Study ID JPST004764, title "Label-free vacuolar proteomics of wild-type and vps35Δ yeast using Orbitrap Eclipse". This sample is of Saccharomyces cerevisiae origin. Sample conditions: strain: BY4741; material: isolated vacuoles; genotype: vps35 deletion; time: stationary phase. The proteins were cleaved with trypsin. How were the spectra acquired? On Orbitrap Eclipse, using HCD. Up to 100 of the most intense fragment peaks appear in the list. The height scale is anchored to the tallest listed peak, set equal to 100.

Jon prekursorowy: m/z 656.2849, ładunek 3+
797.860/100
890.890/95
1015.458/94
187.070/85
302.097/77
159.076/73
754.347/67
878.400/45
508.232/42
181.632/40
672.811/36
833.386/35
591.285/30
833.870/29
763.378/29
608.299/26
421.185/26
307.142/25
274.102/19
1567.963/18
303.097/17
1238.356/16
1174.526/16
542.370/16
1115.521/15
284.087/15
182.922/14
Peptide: GEDASYETVHDATGINC[Carbamidomethyl]K (prob. 99%)
Elemental formula: C80H123N23O33S; Mass error: -2.3 ppm; Share of listed intensity explained: 81%; Backbone bonds with an ion: 11 of 17; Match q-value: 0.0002; Protein match: Phospholipid-transporting ATPase accessory subunit LEM3 (LEM3, P42838); Position in protein: 200-217; Taxon: Saccharomyces cerevisiae; Observed mass: 1965.833 Da; Order not fixed by the main ion series: G1-E2, E7-V9, A12-T13, G14-I15, C17-K18
Annotation: {"159.076": "a2", "187.070": "b2", "274.102": "a3", "284.087": "b3-H2O", "302.097": "b3", "307.142": "y2", "421.185": "y3", "508.232": "y9 2+", "591.285": "y5", "672.811": "y12 2+", "754.347": "y13 2+", "763.378": "y7", "797.860": "y14 2+", "833.386": "y15 2+", "878.400": "y8", "890.890": "y16 2+", "1015.458": "y9"}